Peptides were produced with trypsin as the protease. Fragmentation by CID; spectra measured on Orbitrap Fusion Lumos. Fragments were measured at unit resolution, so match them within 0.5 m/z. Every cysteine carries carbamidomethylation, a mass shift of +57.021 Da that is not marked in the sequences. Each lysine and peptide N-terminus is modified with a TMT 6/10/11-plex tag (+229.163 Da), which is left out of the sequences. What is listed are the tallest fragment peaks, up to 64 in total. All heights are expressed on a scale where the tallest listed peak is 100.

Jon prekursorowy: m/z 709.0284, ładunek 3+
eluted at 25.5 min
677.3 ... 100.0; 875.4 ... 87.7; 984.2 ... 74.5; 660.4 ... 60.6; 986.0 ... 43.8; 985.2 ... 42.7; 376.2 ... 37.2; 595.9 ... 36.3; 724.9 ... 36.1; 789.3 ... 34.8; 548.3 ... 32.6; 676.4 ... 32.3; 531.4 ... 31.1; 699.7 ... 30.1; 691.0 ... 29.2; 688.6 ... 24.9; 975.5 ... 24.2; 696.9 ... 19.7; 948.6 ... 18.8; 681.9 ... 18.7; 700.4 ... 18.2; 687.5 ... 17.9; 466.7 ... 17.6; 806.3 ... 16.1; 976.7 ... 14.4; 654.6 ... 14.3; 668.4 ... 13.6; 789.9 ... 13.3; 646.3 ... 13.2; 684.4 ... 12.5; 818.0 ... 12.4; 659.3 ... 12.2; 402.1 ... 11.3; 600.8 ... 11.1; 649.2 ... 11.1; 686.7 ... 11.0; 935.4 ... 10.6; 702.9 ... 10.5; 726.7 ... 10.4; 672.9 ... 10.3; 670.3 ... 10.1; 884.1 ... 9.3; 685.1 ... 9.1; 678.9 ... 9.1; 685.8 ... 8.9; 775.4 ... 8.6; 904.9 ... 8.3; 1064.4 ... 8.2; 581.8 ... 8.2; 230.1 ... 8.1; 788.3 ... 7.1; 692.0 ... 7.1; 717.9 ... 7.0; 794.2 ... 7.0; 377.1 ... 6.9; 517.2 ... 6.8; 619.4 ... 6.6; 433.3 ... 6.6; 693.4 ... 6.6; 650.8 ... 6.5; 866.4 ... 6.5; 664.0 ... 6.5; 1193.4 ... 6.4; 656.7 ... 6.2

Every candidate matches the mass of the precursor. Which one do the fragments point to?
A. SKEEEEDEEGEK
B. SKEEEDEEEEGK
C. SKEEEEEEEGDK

Pick C, SKEEEEEEEGDK.

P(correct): 99%
Interpreted peaks: y1 at 376.2 | y3 at 548.3 | y4 at 677.3 | y5 at 806.3 | y6 at 935.4 | y7 at 1064.4 | y8 at 1193.4 | y10++ at 726.7 | y11++ at 904.9 | b3++ at 402.1 | b4++ at 466.7 | b5++ at 531.4 | b6++ at 595.9 | b7++ at 660.4 | b8++ at 724.9 | b9++ at 789.3 | b10++ at 818.0 | b11++ at 875.4 | y4-H2O at 659.3 | y5-H2O at 788.3 | b11-H2O++ at 866.4 | a2 at 646.3 | a3 at 775.4 | y1 iso1 at 377.1